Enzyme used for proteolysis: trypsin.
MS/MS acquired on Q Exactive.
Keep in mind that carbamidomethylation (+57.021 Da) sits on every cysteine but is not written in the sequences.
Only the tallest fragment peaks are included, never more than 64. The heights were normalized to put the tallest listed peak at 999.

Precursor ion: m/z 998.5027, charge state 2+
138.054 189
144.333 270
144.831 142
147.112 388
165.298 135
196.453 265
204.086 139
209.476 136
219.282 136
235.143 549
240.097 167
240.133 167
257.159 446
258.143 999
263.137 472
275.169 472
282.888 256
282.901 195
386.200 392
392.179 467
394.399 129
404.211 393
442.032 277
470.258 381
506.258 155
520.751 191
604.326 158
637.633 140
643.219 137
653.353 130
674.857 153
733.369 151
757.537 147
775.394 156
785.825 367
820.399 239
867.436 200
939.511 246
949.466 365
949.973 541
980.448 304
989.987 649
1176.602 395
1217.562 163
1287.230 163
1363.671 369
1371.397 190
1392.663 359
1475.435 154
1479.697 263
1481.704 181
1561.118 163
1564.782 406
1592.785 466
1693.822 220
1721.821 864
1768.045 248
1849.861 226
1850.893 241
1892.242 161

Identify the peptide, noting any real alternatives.
1. VYELQSNRVSSESIEQK (prob. 99%)

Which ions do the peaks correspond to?
y(1) at 147.112, a(2) at 235.143, y(2)-18 at 257.159, y(2)-17 at 258.143, b(2) at 263.137, y(2) at 275.169, y(3)-18 at 386.200, b(3) at 392.179, y(3) at 404.211, y(5) at 604.326, y(6) at 733.369, y(7) at 820.399, y(15)^2 at 867.436, parent-17^2 at 989.987, b(10) at 1176.602, y(12) at 1363.671, b(12) at 1392.663, b(13) at 1479.697, a(14) at 1564.782, b(14) at 1592.785, a(15) at 1693.822, b(15) at 1721.821

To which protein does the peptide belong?
Eukaryotic translation initiation factor 3 subunit L (EIF3L, A0A671XK34), residues 74 to 90.

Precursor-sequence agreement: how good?
Compared with the calculated m/z (998.5027), the error amounts to 0.0 ppm.

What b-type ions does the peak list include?
b2, b3, b10, b12, b13, b14 and b15.